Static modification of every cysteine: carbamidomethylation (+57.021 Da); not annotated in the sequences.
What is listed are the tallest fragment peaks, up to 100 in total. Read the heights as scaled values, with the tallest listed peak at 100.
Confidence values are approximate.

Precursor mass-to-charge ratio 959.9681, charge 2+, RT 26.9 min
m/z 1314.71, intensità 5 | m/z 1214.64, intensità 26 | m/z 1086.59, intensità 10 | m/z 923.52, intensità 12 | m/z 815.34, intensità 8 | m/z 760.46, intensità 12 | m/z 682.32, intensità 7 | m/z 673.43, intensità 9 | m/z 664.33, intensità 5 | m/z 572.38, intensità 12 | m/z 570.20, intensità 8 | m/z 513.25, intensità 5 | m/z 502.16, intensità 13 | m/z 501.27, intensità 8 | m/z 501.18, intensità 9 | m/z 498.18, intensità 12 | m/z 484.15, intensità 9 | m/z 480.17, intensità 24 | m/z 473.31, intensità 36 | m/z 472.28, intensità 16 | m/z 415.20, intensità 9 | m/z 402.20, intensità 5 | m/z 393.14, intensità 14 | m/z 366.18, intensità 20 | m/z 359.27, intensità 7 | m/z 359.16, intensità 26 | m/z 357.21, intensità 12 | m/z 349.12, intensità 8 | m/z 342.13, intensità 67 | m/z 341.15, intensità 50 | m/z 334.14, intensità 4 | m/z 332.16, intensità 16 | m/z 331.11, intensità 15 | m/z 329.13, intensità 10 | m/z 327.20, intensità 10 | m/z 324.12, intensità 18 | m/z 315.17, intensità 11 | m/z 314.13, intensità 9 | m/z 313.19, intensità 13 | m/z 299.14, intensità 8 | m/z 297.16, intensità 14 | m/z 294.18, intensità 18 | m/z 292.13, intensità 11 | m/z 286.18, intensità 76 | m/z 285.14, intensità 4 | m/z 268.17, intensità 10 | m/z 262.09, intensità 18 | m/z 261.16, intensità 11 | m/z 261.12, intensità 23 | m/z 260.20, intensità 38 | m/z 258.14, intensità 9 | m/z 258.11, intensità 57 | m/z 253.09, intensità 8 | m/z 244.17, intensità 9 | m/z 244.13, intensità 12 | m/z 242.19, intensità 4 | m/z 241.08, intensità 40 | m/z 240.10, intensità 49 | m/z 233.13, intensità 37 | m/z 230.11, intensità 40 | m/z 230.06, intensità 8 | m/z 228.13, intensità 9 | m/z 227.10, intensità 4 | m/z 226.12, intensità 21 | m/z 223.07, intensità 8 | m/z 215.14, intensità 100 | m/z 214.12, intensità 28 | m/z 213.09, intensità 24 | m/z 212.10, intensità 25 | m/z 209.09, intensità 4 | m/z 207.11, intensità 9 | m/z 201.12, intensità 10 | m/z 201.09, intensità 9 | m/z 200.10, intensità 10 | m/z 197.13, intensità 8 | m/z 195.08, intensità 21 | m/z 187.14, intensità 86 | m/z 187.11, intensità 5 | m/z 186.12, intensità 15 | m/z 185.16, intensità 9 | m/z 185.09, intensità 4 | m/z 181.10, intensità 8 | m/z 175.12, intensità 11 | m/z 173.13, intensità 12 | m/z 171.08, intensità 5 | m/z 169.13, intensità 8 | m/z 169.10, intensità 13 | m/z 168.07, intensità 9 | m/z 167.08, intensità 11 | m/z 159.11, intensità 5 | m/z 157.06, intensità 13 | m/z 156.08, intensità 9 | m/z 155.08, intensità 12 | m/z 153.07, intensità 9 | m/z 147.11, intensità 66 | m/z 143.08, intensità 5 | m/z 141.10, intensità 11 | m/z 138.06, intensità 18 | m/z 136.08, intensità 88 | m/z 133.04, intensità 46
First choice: QETCSVGAYYSTVNVIK (confidence 0.99)
Molecular formula: C83H131N21O29S
Calculated monoisotopic mass: 1917.9142 Da
Precursor error: +3.9 ppm
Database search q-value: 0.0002
Measured neutral mass: 1917.922 Da
Residues whose order the peaks leave open: Q1-E2, C4-V6, G7-A8
Labelled peaks: 133.04 is imm. C(cam), 136.08 is imm. Y, 147.11 is y1, 226.12 is SVG-H2O internal, 228.13 is VGA internal, 230.11 is a2, 240.10 is b2-H2O, 241.08 is b2-NH3, 242.19 is y2-H2O, 244.13 is SVG internal, 258.11 is b2, 260.20 is y2, 292.13 is GAY internal, 297.16 is TVN-H2O internal, 313.19 is VNV internal, 315.17 is TVN internal, 327.20 is NVI internal, 331.11 is TCS-H2O internal, 341.15 is b3-H2O, 342.13 is b3-NH3, 349.12 is TCS internal, 359.16 is b3, 359.27 is y3, 402.20 is STVN internal, 473.31 is y4, 501.18 is b4-H2O, 502.16 is b4-NH3, 572.38 is y5, 673.43 is y6, 760.46 is y7, 815.34 is b8-H2O, 923.52 is y8, 1086.59 is y9, 1214.64 is y11

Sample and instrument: Sample details: organism: Vibrio anguillarum. For digestion, trypsin was used. Acquisition: HCD on Q Exactive.